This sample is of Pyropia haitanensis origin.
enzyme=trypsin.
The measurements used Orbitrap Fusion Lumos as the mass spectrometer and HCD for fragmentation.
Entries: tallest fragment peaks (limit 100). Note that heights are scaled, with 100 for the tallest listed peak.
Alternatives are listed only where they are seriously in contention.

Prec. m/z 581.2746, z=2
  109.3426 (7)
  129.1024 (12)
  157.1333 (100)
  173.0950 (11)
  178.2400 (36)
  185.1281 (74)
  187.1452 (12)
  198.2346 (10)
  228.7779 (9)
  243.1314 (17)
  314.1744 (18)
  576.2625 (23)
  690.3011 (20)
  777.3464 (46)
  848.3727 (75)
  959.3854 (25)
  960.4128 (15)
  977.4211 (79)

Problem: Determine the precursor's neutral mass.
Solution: Evaluating 2 × (m/z − 1.00728) gives 1160.535 Da.

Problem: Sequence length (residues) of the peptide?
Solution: It contains 11 residues.

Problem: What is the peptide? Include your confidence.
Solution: ALEASNGNEEK
Match probability: 99%

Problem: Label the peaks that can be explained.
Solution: 576.26 (y5) | 690.30 (y6) | 777.35 (y7) | 848.37 (y8) | 977.42 (y9) | 185.13 (b2) | 314.17 (b3) | 129.10 (y1-H2O) | 157.13 (a2)

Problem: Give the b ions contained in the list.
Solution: b2 and b3.

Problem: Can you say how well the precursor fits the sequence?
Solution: Error in ppm: +3.2 (calculated m/z 581.2727).

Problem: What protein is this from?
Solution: Multifunctional fusion protein (tsf, M9PRZ8), residues 27 to 37.